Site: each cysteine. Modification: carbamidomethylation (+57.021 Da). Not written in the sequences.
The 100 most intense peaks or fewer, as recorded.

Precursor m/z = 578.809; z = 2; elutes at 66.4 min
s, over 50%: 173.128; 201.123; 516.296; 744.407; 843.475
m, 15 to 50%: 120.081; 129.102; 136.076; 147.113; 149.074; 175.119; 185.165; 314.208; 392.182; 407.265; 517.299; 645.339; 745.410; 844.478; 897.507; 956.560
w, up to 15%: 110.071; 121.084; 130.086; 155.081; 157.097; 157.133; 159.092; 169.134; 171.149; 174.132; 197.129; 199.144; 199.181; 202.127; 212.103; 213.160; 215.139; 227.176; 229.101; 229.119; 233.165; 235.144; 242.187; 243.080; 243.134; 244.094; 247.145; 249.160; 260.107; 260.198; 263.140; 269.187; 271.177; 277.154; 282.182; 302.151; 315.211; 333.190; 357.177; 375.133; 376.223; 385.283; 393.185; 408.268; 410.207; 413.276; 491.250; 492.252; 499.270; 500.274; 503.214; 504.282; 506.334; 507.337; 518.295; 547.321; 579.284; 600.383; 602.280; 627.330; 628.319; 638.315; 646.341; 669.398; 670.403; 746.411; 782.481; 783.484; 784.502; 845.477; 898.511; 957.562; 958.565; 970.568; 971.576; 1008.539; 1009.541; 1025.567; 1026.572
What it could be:
- MQDIYVFLK, 99%
Modifications: none; Formula: C55H85N11O14S; Monoisotopic mass: 1155.5998 Da; Intensity explained: 27%; Observed mass: 1155.603 Da
Fragment assignments: 120.081 imm. F; 121.084 imm. F iso1; 129.102 y1-H2O; 130.086 y1-NH3; 136.076 imm. Y; 147.113 y1; 242.187 y2-H2O; 243.080 b2-NH3; 260.107 b2; 260.198 y2; 357.177 int QDI; 375.133 b3; 376.223 int IYV; 392.182 int DIY; 393.185 int DIY iso1; 407.265 y3; 408.268 y3 iso1; 410.207 int YVF; 491.250 int DIYV; 492.252 int DIYV iso1; 504.282 y8-H2O^2+; 506.334 y4; 507.337 y4 iso1; 669.398 y5; 670.403 y5 iso1; 782.481 y6; 783.484 y6 iso1; 897.507 y7; 898.511 y7 iso1; 1008.539 y8-NH3; 1009.541 y8-NH3 iso1; 1025.567 y8; 1026.572 y8 iso1
Likely interfering peptide: SLLVVEPMLR (2+, m/z 578.84): 175.119 y1; 201.123 b2; 314.208 b3; 413.276 b4; 516.296 y4; 645.339 y5; 744.407 y6; 843.475 y7; 956.560 y8

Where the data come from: Digestion: trypsin. Tandem mass spectra were obtained on Orbitrap Exploris 480 by means of HCD fragmentation.